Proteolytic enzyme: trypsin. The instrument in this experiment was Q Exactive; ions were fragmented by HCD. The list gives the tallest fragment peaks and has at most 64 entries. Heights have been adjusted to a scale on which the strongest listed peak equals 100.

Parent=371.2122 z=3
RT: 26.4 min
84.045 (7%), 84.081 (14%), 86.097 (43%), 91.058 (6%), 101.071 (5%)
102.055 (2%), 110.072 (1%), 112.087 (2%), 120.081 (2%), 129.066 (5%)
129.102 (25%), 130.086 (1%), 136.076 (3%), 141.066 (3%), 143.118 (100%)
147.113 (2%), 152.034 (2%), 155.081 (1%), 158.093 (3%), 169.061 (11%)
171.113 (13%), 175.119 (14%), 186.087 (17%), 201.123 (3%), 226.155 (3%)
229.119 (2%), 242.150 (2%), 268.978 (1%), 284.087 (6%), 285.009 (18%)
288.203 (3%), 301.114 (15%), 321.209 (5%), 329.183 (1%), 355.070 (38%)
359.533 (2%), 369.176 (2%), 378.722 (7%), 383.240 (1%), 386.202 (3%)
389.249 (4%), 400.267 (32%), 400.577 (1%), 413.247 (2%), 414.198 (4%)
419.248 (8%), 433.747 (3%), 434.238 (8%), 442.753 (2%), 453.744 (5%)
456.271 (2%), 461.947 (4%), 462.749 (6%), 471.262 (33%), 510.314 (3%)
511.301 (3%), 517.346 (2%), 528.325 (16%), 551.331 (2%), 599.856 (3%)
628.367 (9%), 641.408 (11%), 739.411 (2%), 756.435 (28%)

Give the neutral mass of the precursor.
1110.615 Da, the result of (m/z minus 1.00728) times 3.

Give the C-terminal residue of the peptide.
R = arginine.

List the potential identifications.
1. GIGQDIQPKR: 0.99

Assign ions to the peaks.
y1 +R at 175.119, y3 +PK at 400.267, y4 +Q at 528.325, y5 +I at 641.408, y5(2+) at 321.209, y6 +D at 756.435, y6(2+) at 378.722, y7(2+) +Q at 442.753, y8(2+) +G at 471.262, b2 +GI at 171.113, y1-17 at 158.093, y3-17 at 383.240, y4-18 at 510.314, y4-17 at 511.301, y6-17 at 739.411, y7-18(2+) at 433.747, y7-17(2+) at 434.238, y8-17(2+) at 462.749, a2 at 143.118, int GQ at 186.087, int DI-28 at 201.123, int PK at 226.155, int DI at 229.119, int IQ at 242.150, int GQD at 301.114, int IGQD at 414.198, Q-17 immonium at 84.045, K-17 immonium at 84.081, L/I immonium at 86.097, Q immonium at 101.071, R-17 immonium at 112.087